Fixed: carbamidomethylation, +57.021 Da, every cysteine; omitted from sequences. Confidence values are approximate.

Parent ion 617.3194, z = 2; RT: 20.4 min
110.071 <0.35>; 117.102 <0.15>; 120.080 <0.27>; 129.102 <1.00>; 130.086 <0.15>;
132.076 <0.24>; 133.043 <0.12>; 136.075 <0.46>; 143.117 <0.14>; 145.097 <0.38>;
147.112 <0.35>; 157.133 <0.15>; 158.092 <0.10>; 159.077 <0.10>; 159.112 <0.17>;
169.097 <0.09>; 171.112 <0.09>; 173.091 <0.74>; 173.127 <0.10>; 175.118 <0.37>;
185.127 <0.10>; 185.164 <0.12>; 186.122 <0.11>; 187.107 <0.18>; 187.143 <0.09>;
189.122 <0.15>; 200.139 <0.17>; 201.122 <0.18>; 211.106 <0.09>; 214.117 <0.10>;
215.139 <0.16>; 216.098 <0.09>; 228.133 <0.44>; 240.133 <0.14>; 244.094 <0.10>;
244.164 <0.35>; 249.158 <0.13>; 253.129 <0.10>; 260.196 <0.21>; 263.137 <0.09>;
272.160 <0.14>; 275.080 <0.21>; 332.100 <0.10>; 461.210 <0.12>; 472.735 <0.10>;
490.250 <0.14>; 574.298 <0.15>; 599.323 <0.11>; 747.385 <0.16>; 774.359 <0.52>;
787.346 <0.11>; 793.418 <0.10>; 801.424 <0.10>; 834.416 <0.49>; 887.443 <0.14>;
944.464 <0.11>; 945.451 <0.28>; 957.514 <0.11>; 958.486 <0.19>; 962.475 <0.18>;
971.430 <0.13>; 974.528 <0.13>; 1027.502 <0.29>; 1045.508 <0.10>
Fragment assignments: 147.112 y1 +K, 260.196 y2 +I, 490.250 y4 +DD, 747.385 y7 +GSI, 834.416 y8 +S, 962.475 y9 +Q, 173.091 b2 +TA, 272.160 b3 +V, 129.102 y1-H2O, 130.086 y1-NH3, 944.464 y9-H2O, 945.451 y9-NH3, 472.735 y9-H2O++, 145.097 a2, 244.164 a3
Putative peptide: TAVQSGSIDDIK (secure, 99%)
Formula: C51H88N14O21 | Monoisotopic mass: 1232.6248 Da | Explained intensity: 37% | Bonds covered: 7 of 11 | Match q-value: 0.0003 | Order not shown by the fragments: T1-A2, G6-I8

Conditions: Sample conditions: organism: human gut metagenome; material: feces (ex vivo cultured gut microbiota). The proteins were cleaved with trypsin. Acquisition: HCD on Orbitrap Exploris 480.